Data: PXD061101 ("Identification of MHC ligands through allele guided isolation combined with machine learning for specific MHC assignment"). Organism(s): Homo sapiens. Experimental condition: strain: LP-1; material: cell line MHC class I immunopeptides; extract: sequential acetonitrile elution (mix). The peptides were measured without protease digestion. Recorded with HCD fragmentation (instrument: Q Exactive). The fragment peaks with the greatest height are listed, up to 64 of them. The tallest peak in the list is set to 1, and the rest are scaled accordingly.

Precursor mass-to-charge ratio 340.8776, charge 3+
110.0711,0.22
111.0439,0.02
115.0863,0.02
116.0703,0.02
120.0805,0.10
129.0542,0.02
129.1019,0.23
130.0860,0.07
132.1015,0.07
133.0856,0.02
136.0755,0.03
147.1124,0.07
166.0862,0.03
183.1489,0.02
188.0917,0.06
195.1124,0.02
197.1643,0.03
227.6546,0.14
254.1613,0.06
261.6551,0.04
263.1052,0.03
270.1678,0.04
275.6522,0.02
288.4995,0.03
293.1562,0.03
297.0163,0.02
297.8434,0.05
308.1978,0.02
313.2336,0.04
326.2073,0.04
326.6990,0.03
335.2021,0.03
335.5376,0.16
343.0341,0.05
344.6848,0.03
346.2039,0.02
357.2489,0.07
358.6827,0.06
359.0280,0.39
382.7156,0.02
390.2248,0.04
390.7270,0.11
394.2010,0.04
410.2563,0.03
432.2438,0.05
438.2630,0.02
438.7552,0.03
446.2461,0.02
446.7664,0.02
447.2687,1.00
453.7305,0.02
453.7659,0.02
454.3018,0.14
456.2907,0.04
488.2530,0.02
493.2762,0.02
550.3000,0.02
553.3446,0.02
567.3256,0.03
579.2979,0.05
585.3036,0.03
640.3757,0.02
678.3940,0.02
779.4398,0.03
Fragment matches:
147.1124  y1
357.2489  y3
454.3018  y4
227.6546  y4++
678.3940  y6
779.4398  y7
390.2248  y7++
446.7664  y8++
567.3256  b5
129.1019  y1-H2O
130.0860  y1-NH3
326.2073  b3-NH3
550.3000  b5-NH3
275.6522  b5-NH3++
335.2021  parent-NH3+++
308.1978  internal-PPL
110.0711  imm. H
Peptide candidates:
1) KITSHPPLK (confidence 99%)
Mods: none
Theoretical neutral mass: 1019.6128 Da
Precursor mass error: -1.8 ppm
Explained intensity: 28%
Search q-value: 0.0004
Observed mass: 1019.611 Da